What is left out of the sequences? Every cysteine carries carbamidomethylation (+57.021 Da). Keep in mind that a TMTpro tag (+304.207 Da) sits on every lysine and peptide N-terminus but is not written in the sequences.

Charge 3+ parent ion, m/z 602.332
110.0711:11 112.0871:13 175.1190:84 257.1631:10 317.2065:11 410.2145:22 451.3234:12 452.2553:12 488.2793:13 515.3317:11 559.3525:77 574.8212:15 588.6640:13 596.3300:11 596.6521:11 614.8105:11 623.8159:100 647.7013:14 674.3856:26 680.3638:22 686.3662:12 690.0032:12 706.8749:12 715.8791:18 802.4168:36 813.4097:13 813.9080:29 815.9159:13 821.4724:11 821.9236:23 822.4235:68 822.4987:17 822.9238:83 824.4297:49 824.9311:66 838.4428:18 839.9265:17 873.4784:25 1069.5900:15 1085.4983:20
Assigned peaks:
  175.1190 y1+
  559.3525 y5+
  674.3856 y6+
  873.4784 y8+
  686.3662 y12++
  410.2145 b4++
  623.8159 b8++
  680.3638 b9++
  715.8791 b10++
  257.1631 y2-NH3+
  802.4168 b4-NH3+
  614.8105 b8-H2O++
  706.8749 b10-H2O++
  596.3300 precursor-H2O+++
  596.6521 precursor-NH3+++
  112.0871 immonium R-NH3
Proposed sequence: ERDNLAQDLATVR
Probability correct: 0.99
Molecular formula: C69[13C]7H130N22[15N]2O26
Share of listed intensity explained: 46%
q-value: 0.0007
Protein match: Glial fibrillary acidic protein (GFAP, P14136)
Position in protein: 140-152
Taxon: Homo sapiens
Measured neutral mass: 1803.974 Da
Cleavage: one end was not made by the enzyme

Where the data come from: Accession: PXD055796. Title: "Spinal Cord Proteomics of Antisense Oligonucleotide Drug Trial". Organism: Homo sapiens. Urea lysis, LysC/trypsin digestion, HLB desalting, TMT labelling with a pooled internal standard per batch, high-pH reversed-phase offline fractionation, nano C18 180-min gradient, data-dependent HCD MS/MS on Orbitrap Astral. The sample: run type: fraction series; material: spinal cord tissue; extract: high-pH reversed-phase peptide fraction; fraction: 49. Enzyme used for proteolysis: trypsin. Precursors were fragmented using HCD; instrument: Orbitrap Astral.